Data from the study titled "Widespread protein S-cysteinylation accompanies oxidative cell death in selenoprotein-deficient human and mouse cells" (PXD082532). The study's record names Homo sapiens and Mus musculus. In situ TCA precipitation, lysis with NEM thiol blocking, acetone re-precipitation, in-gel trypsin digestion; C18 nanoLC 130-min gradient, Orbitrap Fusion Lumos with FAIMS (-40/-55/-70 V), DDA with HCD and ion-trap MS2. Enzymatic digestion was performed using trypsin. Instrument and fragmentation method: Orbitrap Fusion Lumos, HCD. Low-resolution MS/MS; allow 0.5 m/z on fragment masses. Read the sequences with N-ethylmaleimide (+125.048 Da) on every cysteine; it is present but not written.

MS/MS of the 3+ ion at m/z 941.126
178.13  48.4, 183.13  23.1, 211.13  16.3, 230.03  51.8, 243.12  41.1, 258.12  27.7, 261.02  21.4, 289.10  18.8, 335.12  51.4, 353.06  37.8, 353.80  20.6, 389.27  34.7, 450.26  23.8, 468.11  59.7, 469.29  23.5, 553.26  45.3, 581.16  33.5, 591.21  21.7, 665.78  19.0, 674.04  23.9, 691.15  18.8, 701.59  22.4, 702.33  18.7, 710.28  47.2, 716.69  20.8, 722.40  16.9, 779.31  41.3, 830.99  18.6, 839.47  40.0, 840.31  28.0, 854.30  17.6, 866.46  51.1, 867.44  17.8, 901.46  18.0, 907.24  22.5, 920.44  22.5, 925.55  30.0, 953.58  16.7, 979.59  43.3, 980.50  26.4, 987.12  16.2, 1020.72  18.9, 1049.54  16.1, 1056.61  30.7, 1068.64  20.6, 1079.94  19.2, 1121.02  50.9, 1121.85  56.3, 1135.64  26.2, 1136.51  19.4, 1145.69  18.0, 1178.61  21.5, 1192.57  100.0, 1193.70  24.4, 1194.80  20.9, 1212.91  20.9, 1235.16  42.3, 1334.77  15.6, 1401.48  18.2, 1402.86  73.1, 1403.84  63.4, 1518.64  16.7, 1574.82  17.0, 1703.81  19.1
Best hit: (+42.01)-YM(+15.99)DIEFDFKGDPLGGVISNYLLEK
Assignment confidence: probable, 85%
Mods: acetylation on the N-terminus and oxidation on M2 | Backbone bonds with an ion: 13 of 23 | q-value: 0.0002
Annotated peaks: 178.13 = a1 | 258.12 = y2-H2O | 335.12 = b2-H2O | 353.06 = b2 | 389.27 = y3 | 468.11 = b3 | 469.29 = b3 iso1 | 553.26 = a4 | 581.16 = b4 | 702.33 = y13^2 | 710.28 = b5 | 779.31 = y6 | 866.46 = y7 | 867.44 = y7 iso1 | 925.55 = y17^2 | 979.59 = y8 | 980.50 = y8 iso1 | 1056.61 = y19^2 | 1121.02 = y20^2 | 1135.64 = y10 | 1136.51 = y10 iso1 | 1192.57 = y11 | 1193.70 = y11 iso1 | 1235.16 = y22^2 | 1401.48 = b11-H2O | 1402.86 = y13 | 1403.84 = y13 iso1 | 1574.82 = y15